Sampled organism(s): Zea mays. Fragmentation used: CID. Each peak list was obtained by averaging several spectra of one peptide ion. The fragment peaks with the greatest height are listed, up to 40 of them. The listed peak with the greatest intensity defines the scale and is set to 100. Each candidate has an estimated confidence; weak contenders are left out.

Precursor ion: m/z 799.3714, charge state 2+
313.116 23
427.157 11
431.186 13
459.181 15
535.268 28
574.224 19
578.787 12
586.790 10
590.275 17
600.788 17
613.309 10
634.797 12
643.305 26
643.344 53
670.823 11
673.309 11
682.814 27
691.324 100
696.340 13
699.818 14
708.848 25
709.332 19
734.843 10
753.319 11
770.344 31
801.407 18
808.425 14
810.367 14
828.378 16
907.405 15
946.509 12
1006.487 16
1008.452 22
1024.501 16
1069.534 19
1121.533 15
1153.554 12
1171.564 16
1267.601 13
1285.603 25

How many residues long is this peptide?
Residue count: 13.

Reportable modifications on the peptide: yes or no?
The answer is no.

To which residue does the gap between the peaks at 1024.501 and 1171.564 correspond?
The interval measures 147.063 and matches phenylalanine (F), residue mass 147.068.

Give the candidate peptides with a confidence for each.
1. ESPYLTHPVFNMY, 0.99

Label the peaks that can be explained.
691.324 -> b6, 770.344 -> y6, 682.814 -> y11-NH3++, 643.305 -> b11++, 1285.603 -> b11, 313.116 -> y2, 1008.452 -> y8, 574.224 -> y4, 590.275 -> b5, 1171.564 -> b10, 1024.501 -> b9, 828.378 -> b7, 1006.487 -> b9-H2O, 1121.533 -> y9, 907.405 -> y7, 459.181 -> b4-H2O, 699.818 -> b12-H2O++, 810.367 -> b7-H2O, 1267.601 -> b11-H2O, 634.797 -> b11-NH3++, 1153.554 -> b10-H2O, 427.157 -> y3, 753.319 -> y6-NH3, 734.843 -> y12++

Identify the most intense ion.
m/z 691.324: b6, the first 6 residues (ESPYLT), charge 1+.